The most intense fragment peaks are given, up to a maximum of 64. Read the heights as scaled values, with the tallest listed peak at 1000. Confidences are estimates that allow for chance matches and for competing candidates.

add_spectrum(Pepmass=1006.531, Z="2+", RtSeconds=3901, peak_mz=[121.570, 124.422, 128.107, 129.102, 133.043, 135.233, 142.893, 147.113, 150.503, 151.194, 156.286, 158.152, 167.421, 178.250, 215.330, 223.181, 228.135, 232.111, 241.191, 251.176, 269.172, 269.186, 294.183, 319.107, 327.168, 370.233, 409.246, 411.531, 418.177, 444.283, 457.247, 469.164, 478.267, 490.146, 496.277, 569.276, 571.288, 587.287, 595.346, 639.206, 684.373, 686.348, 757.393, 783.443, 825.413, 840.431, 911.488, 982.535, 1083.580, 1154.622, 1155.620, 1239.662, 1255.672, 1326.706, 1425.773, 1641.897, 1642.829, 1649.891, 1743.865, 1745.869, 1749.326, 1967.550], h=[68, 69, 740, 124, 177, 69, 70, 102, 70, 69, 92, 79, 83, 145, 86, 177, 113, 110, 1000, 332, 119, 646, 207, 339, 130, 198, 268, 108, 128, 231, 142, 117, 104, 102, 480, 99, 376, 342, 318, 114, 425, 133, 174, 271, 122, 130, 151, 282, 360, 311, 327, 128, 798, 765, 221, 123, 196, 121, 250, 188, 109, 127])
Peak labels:
| m/z | ion |
|---|---|
| 128.107 | a1 |
| 129.102 | y1-H2O |
| 133.043 | Imm-C(cam) |
| 147.113 | y1 |
| 228.135 | internal QV |
| 241.191 | a2 |
| 251.176 | b2-H2O |
| 269.186 | b2 |
| 294.183 | y2 |
| 319.107 | internal TGC[+57.0215] |
| 370.233 | b3 |
| 409.246 | b4-H2O |
| 418.177 | internal TGC[+57.0215]V |
| 457.247 | y3 |
| 569.276 | b5-H2O |
| 571.288 | y4 |
| 587.287 | b5 |
| 684.373 | y5 |
| 686.348 | b6 |
| 757.393 | b7 |
| 783.443 | y6 |
| 840.431 | b8-H2O |
| 982.535 | y8 |
| 1083.580 | y9 |
| 1154.622 | y10 |
| 1155.620 | y10 13C |
| 1255.672 | y11 |
| 1326.706 | y12 |
| 1425.773 | y13 |
| 1642.829 | y15 |
| 1743.865 | y16 |
Peptide: [+42.0106]-LITGC[+57.0215]VATATAQVLNYFK
How sure: likely, 75%
Lower-ranked matches: none found
Observed mass: 2011.047 Da

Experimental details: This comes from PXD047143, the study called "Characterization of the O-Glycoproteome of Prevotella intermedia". Source organism: Prevotella intermedia ATCC 25611 = DSM 20706. Peptides were generated by digestion with trypsin. Spectra were acquired on Orbitrap Fusion Lumos.